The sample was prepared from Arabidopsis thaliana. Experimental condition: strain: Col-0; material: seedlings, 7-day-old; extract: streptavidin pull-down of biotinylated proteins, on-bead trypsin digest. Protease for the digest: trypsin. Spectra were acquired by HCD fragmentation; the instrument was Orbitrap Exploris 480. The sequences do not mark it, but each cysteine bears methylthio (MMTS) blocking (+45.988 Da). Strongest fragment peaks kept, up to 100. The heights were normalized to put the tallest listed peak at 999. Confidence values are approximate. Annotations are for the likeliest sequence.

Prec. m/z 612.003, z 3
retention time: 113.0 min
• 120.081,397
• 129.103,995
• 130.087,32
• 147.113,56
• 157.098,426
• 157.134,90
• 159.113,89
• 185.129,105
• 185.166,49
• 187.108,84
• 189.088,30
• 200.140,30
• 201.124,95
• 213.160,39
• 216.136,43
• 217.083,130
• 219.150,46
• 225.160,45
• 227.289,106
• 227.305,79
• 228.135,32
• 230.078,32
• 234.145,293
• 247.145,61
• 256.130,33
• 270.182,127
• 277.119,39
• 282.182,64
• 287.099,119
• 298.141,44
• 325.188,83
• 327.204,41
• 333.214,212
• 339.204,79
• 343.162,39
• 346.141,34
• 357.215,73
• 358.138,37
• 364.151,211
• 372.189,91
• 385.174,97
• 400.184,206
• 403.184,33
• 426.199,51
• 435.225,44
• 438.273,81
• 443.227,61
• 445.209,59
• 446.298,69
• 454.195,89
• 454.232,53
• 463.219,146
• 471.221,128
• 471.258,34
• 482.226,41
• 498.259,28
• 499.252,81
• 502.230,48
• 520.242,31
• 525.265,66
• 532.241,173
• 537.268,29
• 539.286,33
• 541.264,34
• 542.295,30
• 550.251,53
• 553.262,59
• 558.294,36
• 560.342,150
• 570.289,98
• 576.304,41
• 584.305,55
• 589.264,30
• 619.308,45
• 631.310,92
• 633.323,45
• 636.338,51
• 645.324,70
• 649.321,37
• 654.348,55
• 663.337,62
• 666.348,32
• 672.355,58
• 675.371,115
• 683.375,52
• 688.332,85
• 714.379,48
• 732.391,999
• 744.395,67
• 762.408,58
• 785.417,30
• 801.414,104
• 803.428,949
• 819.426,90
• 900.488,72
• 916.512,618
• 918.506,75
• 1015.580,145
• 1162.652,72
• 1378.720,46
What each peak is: 147.11 -> y1, 234.15 -> y2, 333.21 -> y3, 446.30 -> y4, 560.34 -> y5, 675.37 -> y6, 732.39 -> y7, 803.43 -> y8, 916.51 -> y9, 1015.58 -> y10, 1162.65 -> y11, 1378.72 -> y13, 157.10 -> b2, 270.18 -> b3, 357.22 -> b4, 672.36 -> b7, 819.43 -> b8, 130.09 -> y1-NH3, 216.14 -> y2-H2O, 714.38 -> y7-H2O, 785.42 -> y8-H2O, 339.20 -> b4-H2O, 438.27 -> b5-H2O, 654.35 -> b7-H2O, 801.41 -> b8-H2O, 900.49 -> b9-H2O, 129.10 -> a2, 157.13 -> int LA-CO, 159.11 -> int SV-CO, 185.13 -> int LA, 185.17 -> int VL-CO, 187.11 -> int SV, 189.09 -> int SE-CO, 200.14 -> int NL-CO, 201.12 -> int LS, 213.16 -> int VL, 217.08 -> int SE, 219.15 -> int FV-CO, 228.14 -> int NL, 230.08 -> int DN, 247.15 -> int FV, 277.12 -> int EF, 287.10 -> int GDN, 327.20 -> int NLV, 343.16 -> int DNL, 346.14 -> int SEF-H2O, 358.14 -> int AGDN, 364.15 -> int SEF, 400.18 -> int GDNL, 403.18 -> int SVSE, 463.22 -> int VSEF, 120.08 -> Imm-F
Leading candidate: GVLSVSEFVLAGDNLVSK, 0.99
Chemical formula: C82H136N20O27
Share of listed intensity explained: 74%
Measured neutral mass: 1832.987 Da
Residues the ladder does not order: G1-V2, S6-E7